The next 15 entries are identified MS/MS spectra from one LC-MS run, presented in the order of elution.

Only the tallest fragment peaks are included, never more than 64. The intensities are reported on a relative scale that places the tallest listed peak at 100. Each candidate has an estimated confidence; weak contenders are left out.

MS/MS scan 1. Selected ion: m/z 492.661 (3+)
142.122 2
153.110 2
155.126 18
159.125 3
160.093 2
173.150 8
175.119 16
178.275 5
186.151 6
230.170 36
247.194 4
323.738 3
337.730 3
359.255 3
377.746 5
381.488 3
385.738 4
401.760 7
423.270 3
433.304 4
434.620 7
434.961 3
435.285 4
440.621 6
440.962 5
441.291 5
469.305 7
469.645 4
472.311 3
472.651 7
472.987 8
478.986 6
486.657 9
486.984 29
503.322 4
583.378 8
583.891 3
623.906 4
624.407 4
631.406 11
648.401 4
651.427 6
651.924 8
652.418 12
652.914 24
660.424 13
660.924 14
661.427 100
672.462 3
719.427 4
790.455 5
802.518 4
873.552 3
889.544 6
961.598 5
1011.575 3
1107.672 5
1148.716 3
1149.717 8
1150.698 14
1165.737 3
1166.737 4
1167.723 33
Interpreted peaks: 175.119 -> y1, 230.170 -> intact tag, 337.730 -> b2 2+, 401.760 -> b4 2+, 486.657 -> p-H2O 3+, 486.984 -> p-NH3 3+, 651.427 -> b7 2+, 651.924 -> b7 2+ isotope, 802.518 -> b4, 873.552 -> b5, 889.544 -> y7
Match: (+229.16)-K(+229.16)SAGAAK(+229.16)R
Chance of being right: 0.90
Modified residues: a TMT 6/10/11-plex tag on the N-terminus, a TMT 6/10/11-plex tag on K1 and a TMT 6/10/11-plex tag on K7 | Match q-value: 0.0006

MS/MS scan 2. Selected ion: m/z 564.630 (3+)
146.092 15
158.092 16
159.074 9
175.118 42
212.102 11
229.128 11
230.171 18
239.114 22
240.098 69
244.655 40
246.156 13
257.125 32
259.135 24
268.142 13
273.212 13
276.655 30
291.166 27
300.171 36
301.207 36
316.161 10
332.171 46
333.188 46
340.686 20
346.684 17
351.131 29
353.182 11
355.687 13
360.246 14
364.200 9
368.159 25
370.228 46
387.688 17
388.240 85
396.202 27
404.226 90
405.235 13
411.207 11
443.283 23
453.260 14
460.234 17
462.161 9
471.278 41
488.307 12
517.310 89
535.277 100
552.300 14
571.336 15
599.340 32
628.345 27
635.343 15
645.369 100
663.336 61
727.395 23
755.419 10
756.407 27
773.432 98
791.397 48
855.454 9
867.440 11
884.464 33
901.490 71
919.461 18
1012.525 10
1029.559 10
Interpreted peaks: 158.092 -> y1-NH3, 175.118 -> y1, 229.128 -> y2-NH3, 230.171 -> intact tag, 246.156 -> y2, 257.125 -> internal QQ, 273.212 -> a1, 301.207 -> b1, 316.161 -> y3-NH3, 333.188 -> y3, 360.246 -> a2, 370.228 -> b2-H2O, 388.240 -> b2, 404.226 -> y4, 471.278 -> b3-CH4SO, 517.310 -> y5, 535.277 -> b3, 599.340 -> b4-CH4SO, 628.345 -> y6-NH3, 635.343 -> a4, 645.369 -> y6, 663.336 -> b4, 727.395 -> b5-CH4SO, 755.419 -> y7-H2O, 756.407 -> y7-NH3, 773.432 -> y7, 791.397 -> b5, 855.454 -> b6-CH4SO, 884.464 -> y8-NH3, 901.490 -> y8, 919.461 -> b6, 1012.525 -> y9-NH3, 1029.559 -> y9
Match: (+229.16)-ASM(+15.99)QQQQQLASAR
Chance of being right: 0.99
Modified residues: a TMT 6/10/11-plex tag on the N-terminus and oxidation on M3 | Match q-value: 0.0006

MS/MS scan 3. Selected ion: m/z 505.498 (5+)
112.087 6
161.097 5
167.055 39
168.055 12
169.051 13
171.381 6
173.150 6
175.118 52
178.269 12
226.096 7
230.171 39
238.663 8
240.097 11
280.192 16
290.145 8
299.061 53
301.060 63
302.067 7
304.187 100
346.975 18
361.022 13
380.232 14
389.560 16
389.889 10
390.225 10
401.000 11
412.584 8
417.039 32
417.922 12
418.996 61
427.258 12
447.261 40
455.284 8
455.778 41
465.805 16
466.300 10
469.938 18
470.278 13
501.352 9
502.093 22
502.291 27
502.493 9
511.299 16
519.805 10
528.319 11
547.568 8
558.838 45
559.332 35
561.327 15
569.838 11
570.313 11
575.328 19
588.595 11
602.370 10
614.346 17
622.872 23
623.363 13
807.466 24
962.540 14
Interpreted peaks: 112.087 -> imm(R-NH3), 175.118 -> y1, 230.171 -> intact tag, 290.145 -> y2, 304.187 -> b6 3+, 389.560 -> b8 3+, 427.258 -> b9 3+, 447.261 -> b6-NH3 2+, 455.778 -> b6 2+, 465.805 -> y6 2+, 469.938 -> b10 3+, 502.093 -> p-NH3 5+, 502.291 -> p-NH3 5+ isotope, 502.493 -> p-NH3 5+ 2nd isotope, 511.299 -> b7-NH3 2+, 519.805 -> b7 2+, 558.838 -> y8 2+, 575.328 -> b8-NH3 2+, 614.346 -> y9-NH3 2+, 622.872 -> y9 2+, 807.466 -> y12 2+
Match: (+229.16)-VGRRPDQQLQGEGK(+229.16)IIDR
Chance of being right: 0.90
Modified residues: a TMT 6/10/11-plex tag on the N-terminus and a TMT 6/10/11-plex tag on K14 | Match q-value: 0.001

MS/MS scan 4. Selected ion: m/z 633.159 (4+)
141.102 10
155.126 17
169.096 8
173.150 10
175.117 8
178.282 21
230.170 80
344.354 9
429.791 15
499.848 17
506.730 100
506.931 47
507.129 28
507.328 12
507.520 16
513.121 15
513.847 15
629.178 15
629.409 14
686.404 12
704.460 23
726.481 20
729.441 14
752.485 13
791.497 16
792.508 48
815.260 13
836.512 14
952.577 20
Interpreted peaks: 175.117 -> y1, 230.170 -> intact tag, 429.791 -> b4 2+, 513.847 -> b6 2+, 726.481 -> y4, 752.485 -> y9 2+, 836.512 -> y11 2+, 952.577 -> y6
Match: (+229.16)-LSAK(+229.16)PAPPK(+229.16)PEPK(+229.16)PR
Chance of being right: 0.85
Other possibilities: none of these (prob. 0.15)
Modified residues: a TMT 6/10/11-plex tag on the N-terminus, a TMT 6/10/11-plex tag on K4, a TMT 6/10/11-plex tag on K9 and a TMT 6/10/11-plex tag on K13 | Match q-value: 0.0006

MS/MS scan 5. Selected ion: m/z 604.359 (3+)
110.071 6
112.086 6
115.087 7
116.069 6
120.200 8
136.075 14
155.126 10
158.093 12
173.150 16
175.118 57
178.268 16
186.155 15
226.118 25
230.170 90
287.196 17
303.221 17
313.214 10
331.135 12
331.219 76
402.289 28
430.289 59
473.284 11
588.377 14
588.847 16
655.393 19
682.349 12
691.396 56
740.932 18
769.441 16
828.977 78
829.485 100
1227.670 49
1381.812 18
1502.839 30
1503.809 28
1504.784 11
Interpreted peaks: 112.086 -> imm(R-NH3), 136.075 -> imm(Y), 158.093 -> y1-NH3, 175.118 -> y1, 230.170 -> intact tag, 303.221 -> a1, 331.219 -> b1, 402.289 -> a2, 430.289 -> b2, 473.284 -> y5, 655.393 -> b4, 691.396 -> y10 2+, 740.932 -> b9 2+, 769.441 -> b10 2+
Match: (+229.16)-TVPQYK(+229.16)YAAGVR
Chance of being right: 0.99
Modified residues: a TMT 6/10/11-plex tag on the N-terminus and a TMT 6/10/11-plex tag on K6 | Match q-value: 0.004

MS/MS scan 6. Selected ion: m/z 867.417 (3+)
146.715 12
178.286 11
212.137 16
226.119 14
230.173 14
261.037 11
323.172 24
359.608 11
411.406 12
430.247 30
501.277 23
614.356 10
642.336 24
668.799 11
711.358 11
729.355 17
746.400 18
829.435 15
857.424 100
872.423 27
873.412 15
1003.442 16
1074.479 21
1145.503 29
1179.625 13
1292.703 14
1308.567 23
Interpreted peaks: 226.119 -> internal QP, 230.173 -> intact tag, 323.172 -> internal QPP, 430.247 -> y4, 501.277 -> y5, 642.336 -> b4, 711.358 -> b5-H2O, 729.355 -> b5, 829.435 -> a6, 857.424 -> b6, 872.423 -> y16 2+, 1003.442 -> y9, 1074.479 -> y10, 1145.503 -> y11, 1308.567 -> y12
Match: (+229.16)-GPEESQPPQLYAADEEEAPGTR
Chance of being right: 0.90
Modified residues: a TMT 6/10/11-plex tag on the N-terminus | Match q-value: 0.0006

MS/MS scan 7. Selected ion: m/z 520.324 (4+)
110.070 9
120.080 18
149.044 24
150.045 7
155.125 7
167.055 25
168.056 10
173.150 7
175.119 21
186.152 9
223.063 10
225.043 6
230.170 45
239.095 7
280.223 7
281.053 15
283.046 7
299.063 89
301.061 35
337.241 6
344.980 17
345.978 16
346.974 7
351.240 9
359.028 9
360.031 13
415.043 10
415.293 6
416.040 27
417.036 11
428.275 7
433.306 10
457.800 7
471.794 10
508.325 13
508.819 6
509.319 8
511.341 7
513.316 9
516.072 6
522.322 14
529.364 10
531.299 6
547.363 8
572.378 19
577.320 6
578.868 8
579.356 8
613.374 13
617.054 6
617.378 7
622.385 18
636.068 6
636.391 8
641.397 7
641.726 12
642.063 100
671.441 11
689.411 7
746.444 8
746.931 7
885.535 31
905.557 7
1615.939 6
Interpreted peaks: 120.080 -> imm(F), 175.119 -> y1, 230.170 -> intact tag, 351.240 -> b3 2+, 428.275 -> b5 2+, 471.794 -> b6 2+, 509.319 -> y7-H2O 2+, 513.316 -> b7-H2O 2+, 516.072 -> p-NH3 4+, 522.322 -> b7 2+, 572.378 -> y3-NH3, 578.868 -> b8 2+, 613.374 -> b9-H2O 2+, 622.385 -> b9 2+, 671.441 -> y4-NH3, 689.411 -> y11 2+, 746.444 -> y13 2+, 905.557 -> y6-NH3
Match: (+229.16)-K(+229.16)GGPGSTLSFVGK(+229.16)R
Chance of being right: 0.99
Modified residues: a TMT 6/10/11-plex tag on the N-terminus, a TMT 6/10/11-plex tag on K1 and a TMT 6/10/11-plex tag on K13 | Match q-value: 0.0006

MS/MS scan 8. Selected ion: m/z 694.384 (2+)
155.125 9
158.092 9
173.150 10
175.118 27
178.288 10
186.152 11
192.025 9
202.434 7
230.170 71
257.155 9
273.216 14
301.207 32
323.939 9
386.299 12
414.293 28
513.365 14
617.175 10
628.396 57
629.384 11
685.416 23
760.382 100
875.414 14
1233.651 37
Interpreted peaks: 158.092 -> y1-NH3, 175.118 -> y1, 230.170 -> intact tag, 273.216 -> a1, 301.207 -> b1, 386.299 -> a2, 414.293 -> b2, 513.365 -> b3, 628.396 -> b4, 685.416 -> b5, 760.382 -> y7, 875.414 -> y8
Match: [+229.1629]-ALVDGPCTQVR
Chance of being right: 0.90

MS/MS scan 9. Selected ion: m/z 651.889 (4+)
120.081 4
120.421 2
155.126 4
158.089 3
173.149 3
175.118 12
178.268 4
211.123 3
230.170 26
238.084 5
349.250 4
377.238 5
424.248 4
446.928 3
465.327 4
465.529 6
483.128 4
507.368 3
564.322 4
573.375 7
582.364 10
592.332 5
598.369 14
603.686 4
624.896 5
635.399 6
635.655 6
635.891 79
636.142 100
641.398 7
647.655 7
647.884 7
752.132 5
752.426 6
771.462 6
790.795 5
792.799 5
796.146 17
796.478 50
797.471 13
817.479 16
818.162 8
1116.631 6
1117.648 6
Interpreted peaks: 120.081 -> imm(F), 175.118 -> y1, 230.170 -> intact tag, 349.250 -> a1, 377.238 -> b1, 592.332 -> b3, 598.369 -> y5, 603.686 -> b9 3+, 635.891 -> p-CH4SO 4+, 636.142 -> p-CH4SO 4+ isotope, 641.398 -> y9 2+, 796.478 -> y7
Match: (+229.16)-FTNM(+15.99)LK(+229.16)NK(+229.16)QPTPVNIR
Chance of being right: 0.90
Modified residues: a TMT 6/10/11-plex tag on the N-terminus, oxidation on M4, a TMT 6/10/11-plex tag on K6 and a TMT 6/10/11-plex tag on K8 | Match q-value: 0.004

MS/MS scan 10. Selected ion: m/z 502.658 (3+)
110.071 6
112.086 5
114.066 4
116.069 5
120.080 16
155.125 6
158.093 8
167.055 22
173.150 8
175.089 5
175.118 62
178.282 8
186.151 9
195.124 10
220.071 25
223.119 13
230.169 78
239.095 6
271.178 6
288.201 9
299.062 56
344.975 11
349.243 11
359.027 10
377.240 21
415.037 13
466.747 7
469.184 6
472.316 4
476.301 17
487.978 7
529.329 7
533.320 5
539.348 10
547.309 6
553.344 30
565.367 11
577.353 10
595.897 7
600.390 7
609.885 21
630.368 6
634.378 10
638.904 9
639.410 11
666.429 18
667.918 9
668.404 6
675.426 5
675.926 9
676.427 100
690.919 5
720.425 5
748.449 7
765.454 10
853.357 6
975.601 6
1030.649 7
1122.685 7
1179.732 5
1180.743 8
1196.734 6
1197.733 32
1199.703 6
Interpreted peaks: 112.086 -> imm(R-NH3), 120.080 -> imm(F), 158.093 -> y1-NH3, 175.118 -> y1, 230.169 -> intact tag, 271.178 -> y2-NH3, 288.201 -> y2, 349.243 -> a1, 377.240 -> b1, 476.301 -> b2, 529.329 -> internal GNK(+229.16), 553.344 -> b6 2+, 565.367 -> y8 2+, 577.353 -> b3, 609.885 -> b7 2+, 634.378 -> b4, 666.429 -> b8 2+, 1030.649 -> y7
Match: (+229.16)-FVTGNK(+229.16)ILR
Chance of being right: 0.99
Modified residues: a TMT 6/10/11-plex tag on the N-terminus and a TMT 6/10/11-plex tag on K6 | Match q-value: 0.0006

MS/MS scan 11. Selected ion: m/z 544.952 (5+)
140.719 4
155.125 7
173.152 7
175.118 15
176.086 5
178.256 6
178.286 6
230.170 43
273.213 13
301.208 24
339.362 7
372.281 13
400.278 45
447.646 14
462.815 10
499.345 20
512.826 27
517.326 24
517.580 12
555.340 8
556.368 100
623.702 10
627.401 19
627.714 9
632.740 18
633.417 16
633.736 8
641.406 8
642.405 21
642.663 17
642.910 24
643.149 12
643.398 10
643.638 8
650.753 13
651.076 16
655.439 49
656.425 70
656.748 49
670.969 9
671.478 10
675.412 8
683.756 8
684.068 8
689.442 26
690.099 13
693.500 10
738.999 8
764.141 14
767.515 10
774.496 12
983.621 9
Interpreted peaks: 175.118 -> y1, 230.170 -> intact tag, 273.213 -> a1, 301.208 -> b1, 372.281 -> a2, 400.278 -> b2, 447.646 -> y8 3+, 499.345 -> b3, 556.368 -> b4, 632.740 -> y14 3+, 655.439 -> b5, 656.425 -> y15 3+, 670.969 -> y8 2+, 689.442 -> y16 3+, 774.496 -> y19 3+
Match: (+229.16)-AVVGVVAGGGRIDK(+229.16)PILK(+229.16)AGR
Chance of being right: 0.90
Modified residues: a TMT 6/10/11-plex tag on the N-terminus, a TMT 6/10/11-plex tag on K14 and a TMT 6/10/11-plex tag on K18 | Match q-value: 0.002

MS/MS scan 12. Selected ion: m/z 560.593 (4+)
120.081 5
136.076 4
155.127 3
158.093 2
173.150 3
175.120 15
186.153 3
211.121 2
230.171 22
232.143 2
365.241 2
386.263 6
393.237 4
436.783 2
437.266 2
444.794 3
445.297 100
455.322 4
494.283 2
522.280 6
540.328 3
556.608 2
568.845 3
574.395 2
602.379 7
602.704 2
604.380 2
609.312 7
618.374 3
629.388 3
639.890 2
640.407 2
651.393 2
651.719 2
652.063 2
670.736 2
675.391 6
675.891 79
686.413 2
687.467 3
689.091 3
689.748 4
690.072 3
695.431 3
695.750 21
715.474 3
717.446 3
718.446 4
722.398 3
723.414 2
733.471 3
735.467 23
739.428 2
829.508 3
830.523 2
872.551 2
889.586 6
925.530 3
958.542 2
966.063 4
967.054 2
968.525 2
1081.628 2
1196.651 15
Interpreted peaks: 120.081 -> imm(F), 136.076 -> imm(Y), 158.093 -> y1-NH3, 175.120 -> y1, 230.171 -> intact tag, 365.241 -> a1, 393.237 -> b1, 436.783 -> y5-NH3 2+, 445.297 -> y5 2+, 455.322 -> internal PK(+229.16), 494.283 -> a2, 522.280 -> b2, 540.328 -> b5 2+, 568.845 -> b6 2+, 609.312 -> b3, 618.374 -> b7 2+, 629.388 -> internal K(+229.16)GVD, 651.393 -> b11 3+, 675.891 -> b8 2+, 689.091 -> b12 3+, 715.474 -> internal PK(+229.16)FL, 722.398 -> b4, 872.551 -> y5-NH3, 889.586 -> y5
Match: (+229.16)-YESLK(+229.16)GVDPK(+229.16)FLR
Chance of being right: 0.99
Modified residues: a TMT 6/10/11-plex tag on the N-terminus, a TMT 6/10/11-plex tag on K5 and a TMT 6/10/11-plex tag on K10 | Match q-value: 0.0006

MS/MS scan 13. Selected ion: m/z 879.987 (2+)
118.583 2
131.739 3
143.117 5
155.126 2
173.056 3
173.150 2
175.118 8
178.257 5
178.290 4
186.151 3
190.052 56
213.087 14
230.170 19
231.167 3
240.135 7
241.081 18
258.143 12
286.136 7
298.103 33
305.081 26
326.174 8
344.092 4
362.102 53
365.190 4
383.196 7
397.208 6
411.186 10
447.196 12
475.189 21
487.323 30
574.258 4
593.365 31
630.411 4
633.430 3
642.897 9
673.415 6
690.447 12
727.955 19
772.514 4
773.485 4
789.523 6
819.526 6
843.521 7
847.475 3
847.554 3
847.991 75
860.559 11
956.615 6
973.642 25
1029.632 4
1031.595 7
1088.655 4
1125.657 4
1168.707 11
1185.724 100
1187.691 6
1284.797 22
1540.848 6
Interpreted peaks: 173.056 -> internal DG, 175.118 -> y1, 190.052 -> b1, 213.087 -> internal PD, 230.170 -> intact tag, 241.081 -> b2-CH4SO, 298.103 -> b3-CH4SO, 305.081 -> b2, 326.174 -> internal PDI, 344.092 -> b3-H2O, 362.102 -> b3, 397.208 -> internal PDIA, 447.196 -> a4, 475.189 -> b4, 487.323 -> y7 2+, 574.258 -> b5, 593.365 -> y9 2+, 633.430 -> y3, 642.897 -> y10 2+, 673.415 -> y4-NH3, 690.447 -> y4, 727.955 -> y12 2+, 789.523 -> y5, 843.521 -> y6-NH3, 847.991 -> p-CH4SO 2+, 860.559 -> y6, 956.615 -> y7-NH3, 973.642 -> y7, 1088.655 -> y8, 1168.707 -> y9-NH3, 1185.724 -> y9, 1284.797 -> y10
Match: (+42.01)-M(+15.99)DGIVPDIAVGTK(+229.16)R
Chance of being right: 0.99
Modified residues: acetylation on the N-terminus, oxidation on M1 and a TMT 6/10/11-plex tag on K13 | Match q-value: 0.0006

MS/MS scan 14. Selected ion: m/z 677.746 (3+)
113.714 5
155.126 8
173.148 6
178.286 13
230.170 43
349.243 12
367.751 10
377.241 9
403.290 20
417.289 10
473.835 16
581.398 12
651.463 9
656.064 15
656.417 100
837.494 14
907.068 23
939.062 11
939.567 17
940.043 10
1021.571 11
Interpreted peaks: 230.170 -> intact tag, 349.243 -> a1, 367.751 -> b2 2+, 377.241 -> b1, 417.289 -> b3 2+, 473.835 -> b4 2+, 656.417 -> p-CH4SO 3+, 837.494 -> y7
Match: (+229.16)-FK(+229.16)VLM(+15.99)TQQPRPVL
Chance of being right: 0.90
Modified residues: a TMT 6/10/11-plex tag on the N-terminus, a TMT 6/10/11-plex tag on K2 and oxidation on M5 | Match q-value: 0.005

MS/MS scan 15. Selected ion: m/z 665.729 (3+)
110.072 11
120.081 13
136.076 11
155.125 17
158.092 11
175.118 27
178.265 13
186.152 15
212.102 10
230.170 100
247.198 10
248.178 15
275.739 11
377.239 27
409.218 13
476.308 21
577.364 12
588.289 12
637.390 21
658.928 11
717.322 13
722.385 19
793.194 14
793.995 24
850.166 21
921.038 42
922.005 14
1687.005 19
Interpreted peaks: 120.081 -> imm(F), 136.076 -> imm(Y), 158.092 -> y1-NH3, 175.118 -> y1, 230.170 -> intact tag, 377.239 -> b1, 409.218 -> y3, 476.308 -> b2, 577.364 -> b3, 637.390 -> b7 2+, 722.385 -> y6, 793.995 -> b10 2+
Match: (+229.16)-FVTPLK(+229.16)EALEAYR
Chance of being right: 0.99
Modified residues: a TMT 6/10/11-plex tag on the N-terminus and a TMT 6/10/11-plex tag on K6 | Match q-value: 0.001

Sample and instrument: Species in the dataset: Homo sapiens and Rattus norvegicus. The protease here was Arg-C. Spectra were recorded on Orbitrap Fusion Lumos using HCD fragmentation.